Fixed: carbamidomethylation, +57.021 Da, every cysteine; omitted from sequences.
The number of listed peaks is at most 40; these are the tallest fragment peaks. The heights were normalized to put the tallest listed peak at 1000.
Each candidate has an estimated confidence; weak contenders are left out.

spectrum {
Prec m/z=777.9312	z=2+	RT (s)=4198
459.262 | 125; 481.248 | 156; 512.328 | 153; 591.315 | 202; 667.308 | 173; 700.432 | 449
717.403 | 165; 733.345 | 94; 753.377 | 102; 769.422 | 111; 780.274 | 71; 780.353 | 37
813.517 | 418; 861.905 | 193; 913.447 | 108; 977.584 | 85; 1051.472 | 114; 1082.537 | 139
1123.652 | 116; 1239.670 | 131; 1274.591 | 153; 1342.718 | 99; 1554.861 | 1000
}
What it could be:
1. SKTDFYIGGLVNIK | probable
Mods: none | Calculated mass: 1553.8453 Da | Error: +1.6 ppm | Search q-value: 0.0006 | Protein match: Outer membrane protein beta-barrel domain-containing protein (SAMN05444388_101864, A0A1M5HHW4) | Organism: Flavobacterium johnsoniae | Precursor neutral mass: 1553.848 Da | Order not fixed by the main ion series: S1-D4, F5-Y6, G8-L10, N12-K14
Ions assigned:
591.315,b11++
700.432,y7
769.422,parent-NH3++
813.517,y8
1082.537,b10
1123.652,y10

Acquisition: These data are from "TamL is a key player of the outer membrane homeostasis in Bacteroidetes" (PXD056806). Source organism: Flavobacterium johnsoniae. Experimental condition: medium: CYE medium. Proteolytic enzyme: trypsin. Data were collected on timsTOF Pro.